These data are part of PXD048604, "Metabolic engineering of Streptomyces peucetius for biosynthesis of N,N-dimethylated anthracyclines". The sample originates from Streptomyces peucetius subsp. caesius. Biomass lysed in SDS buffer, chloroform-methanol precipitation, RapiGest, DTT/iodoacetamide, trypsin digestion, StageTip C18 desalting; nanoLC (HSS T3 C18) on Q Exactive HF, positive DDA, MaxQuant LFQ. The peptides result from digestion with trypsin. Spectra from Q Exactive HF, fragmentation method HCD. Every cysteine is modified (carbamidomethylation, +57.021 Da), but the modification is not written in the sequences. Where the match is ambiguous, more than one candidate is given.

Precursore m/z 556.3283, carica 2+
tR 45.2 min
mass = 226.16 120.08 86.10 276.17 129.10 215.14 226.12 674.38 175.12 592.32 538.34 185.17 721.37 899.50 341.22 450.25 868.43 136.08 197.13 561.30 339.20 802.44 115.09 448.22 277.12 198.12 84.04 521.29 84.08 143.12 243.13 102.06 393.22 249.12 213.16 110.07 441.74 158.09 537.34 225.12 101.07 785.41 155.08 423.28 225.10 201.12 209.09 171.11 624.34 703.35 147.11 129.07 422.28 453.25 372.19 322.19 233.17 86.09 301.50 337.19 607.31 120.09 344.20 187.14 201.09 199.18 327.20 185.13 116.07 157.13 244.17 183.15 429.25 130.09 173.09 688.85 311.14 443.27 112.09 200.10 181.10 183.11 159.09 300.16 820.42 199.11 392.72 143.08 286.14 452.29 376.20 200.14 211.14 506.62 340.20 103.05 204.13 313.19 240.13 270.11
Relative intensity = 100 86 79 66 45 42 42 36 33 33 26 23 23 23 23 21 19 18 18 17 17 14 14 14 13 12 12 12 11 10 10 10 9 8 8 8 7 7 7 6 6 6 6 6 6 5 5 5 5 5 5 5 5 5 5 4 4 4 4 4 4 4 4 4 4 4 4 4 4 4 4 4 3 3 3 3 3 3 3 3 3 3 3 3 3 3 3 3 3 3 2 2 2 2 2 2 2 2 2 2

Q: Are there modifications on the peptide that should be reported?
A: No, none to report.

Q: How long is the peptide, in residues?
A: It has 10 residues.

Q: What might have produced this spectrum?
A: VLPQLLGDTR
Match confidence: 0.99
Alternative assignments: none

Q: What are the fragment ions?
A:
m/z 84.04: immonium Q-NH3
m/z 86.10: immonium L/I
m/z 101.07: immonium Q
m/z 112.09: immonium R-NH3
m/z 158.09: y1-NH3
m/z 175.12: y1
m/z 185.17: a2
m/z 213.16: b2
m/z 276.17: y2
m/z 286.14: int(LGD)
m/z 339.20: int(LPQ)
m/z 392.72: y7-H2O(2+)
m/z 441.74: y8-NH3(2+)
m/z 448.22: y4
m/z 450.25: y8(2+)
m/z 452.29: int(LPQL)
m/z 561.30: y5
m/z 624.34: int(PQLLGD)
m/z 674.38: y6
m/z 785.41: y7-NH3
m/z 802.44: y7
m/z 899.50: y8

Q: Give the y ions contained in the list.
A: y1, y2, y4, y5, y6, y7 and y8.

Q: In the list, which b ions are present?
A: b2.

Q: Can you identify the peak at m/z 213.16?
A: Ion b2 is the peak at m/z 213.16: the first 2 residues (VL), charge 1+.

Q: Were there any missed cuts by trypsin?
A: Missed cleavages: none.